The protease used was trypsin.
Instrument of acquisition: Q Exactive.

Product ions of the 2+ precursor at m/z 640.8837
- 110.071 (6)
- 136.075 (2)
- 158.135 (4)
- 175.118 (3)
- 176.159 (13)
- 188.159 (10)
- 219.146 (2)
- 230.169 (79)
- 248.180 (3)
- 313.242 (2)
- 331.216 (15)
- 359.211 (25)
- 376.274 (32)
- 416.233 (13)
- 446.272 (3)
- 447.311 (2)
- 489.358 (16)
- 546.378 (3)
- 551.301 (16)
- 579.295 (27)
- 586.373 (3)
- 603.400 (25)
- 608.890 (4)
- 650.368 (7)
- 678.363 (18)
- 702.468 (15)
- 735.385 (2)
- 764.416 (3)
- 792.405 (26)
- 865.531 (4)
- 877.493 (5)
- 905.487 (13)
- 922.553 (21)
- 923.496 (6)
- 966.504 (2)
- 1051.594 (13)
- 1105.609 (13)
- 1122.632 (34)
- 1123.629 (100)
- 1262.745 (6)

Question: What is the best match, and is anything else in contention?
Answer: (tmt)-EGYVNLK(tmt)
Match confidence: 0.99

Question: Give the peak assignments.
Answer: intact tag (230.169), y(1) (376.274), b(3) (579.295), b(5) (792.405), b(1) (359.211), y(3) (603.400), y(6) (922.553), b(4) (678.363), y(2) (489.358), a(3) (551.301), a(1) (331.216), y(4) (702.468), b(6) (905.487), b(2) (416.233), a(4) (650.368), a(6) (877.493), y(5) (865.531), y(3)-NH3 (586.373), a(5) (764.416), imm. Y (136.075)